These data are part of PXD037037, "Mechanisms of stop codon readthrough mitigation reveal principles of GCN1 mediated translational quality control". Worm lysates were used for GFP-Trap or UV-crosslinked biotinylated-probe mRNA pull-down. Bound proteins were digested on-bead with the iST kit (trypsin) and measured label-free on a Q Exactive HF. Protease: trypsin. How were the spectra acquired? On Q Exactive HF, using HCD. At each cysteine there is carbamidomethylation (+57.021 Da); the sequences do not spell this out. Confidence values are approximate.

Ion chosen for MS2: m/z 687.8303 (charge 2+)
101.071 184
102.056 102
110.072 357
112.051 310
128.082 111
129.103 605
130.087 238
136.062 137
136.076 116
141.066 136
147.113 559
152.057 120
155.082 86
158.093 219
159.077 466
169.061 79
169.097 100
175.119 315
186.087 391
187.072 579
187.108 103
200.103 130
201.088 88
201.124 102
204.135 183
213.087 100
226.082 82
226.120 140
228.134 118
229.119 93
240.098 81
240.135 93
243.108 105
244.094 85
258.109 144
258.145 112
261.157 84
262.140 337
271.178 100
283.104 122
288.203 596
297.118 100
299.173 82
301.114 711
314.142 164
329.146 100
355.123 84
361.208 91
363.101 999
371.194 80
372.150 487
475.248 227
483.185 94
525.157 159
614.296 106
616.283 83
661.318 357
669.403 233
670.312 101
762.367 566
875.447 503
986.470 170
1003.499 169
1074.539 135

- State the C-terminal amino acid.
  Lysine, symbol K.

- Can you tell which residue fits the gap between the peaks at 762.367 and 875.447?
  The gap equals 113.080 and corresponds to leucine or isoleucine (L/I), which has a residue mass of 113.084.

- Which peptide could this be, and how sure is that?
  DANAQLTGENVDK - 99%

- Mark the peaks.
  301.11 -> b3, 129.10 -> y1-H2O, 187.07 -> b2, 762.37 -> y7, 147.11 -> y1, 875.45 -> y8, 372.15 -> b4, 159.08 -> a2, 186.09 -> internal AN, 661.32 -> y6, 262.14 -> y2, 130.09 -> y1-NH3, 475.25 -> y4, 158.09 -> internal AN-CO, 101.07 -> imm. Q, 986.47 -> y9-NH3, 1003.50 -> y9, 1074.54 -> y10, 200.10 -> internal AQ, 283.10 -> b3-H2O, 102.06 -> imm. E, 329.15 -> internal NVD, 483.19 -> b5-NH3, 361.21 -> y3, 244.09 -> internal EN, 355.12 -> b4-NH3, 226.08 -> internal EN-H2O, 169.06 -> b2-H2O

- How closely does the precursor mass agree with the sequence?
  Calculated m/z: 687.8284; error: +2.7 ppm.

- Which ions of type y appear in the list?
  y1, y2, y3, y4, y6, y7, y8, y9 and y10.